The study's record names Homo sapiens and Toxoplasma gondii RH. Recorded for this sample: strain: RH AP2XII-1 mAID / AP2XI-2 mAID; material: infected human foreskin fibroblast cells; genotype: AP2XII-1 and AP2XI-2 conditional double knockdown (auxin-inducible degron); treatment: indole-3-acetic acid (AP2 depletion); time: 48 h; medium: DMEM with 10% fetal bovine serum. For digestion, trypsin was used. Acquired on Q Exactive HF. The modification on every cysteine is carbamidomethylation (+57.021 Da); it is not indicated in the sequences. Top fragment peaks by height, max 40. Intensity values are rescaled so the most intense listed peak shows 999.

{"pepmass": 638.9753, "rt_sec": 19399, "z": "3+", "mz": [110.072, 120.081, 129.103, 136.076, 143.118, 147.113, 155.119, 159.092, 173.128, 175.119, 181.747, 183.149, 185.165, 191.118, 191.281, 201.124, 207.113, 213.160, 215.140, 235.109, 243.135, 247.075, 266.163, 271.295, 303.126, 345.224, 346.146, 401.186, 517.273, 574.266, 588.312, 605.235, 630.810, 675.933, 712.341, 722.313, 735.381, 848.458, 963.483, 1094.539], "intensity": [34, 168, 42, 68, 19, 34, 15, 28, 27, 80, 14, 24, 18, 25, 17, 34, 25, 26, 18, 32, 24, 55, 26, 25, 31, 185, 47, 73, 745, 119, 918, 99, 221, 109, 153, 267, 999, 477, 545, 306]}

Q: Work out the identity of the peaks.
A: 175.12 is y1+ +R, 345.22 is y3+ +VA, 517.27 is y5+ +GD, 588.31 is y6+ +A, 735.38 is y7+ +F, 848.46 is y8+ +L, 963.48 is y9+ +D, 1094.54 is y10+ +M, 235.11 is b2+ +YA, 722.31 is b6+, 605.24 is b5-H2O+, 207.11 is a2+, 247.08 is int(MD), 346.15 is int(VMD), 120.08 is imm. F, 136.08 is imm. Y, 159.09 is imm. W

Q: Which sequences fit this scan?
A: YASDWVVMDLFAGDVAR (99%)

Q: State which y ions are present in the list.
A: y1, y3, y5, y6, y7, y8, y9 and y10.

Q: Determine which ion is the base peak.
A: At m/z 735.381: y7+, corresponding to the last 7 residues (FAGDVAR), charge 1+.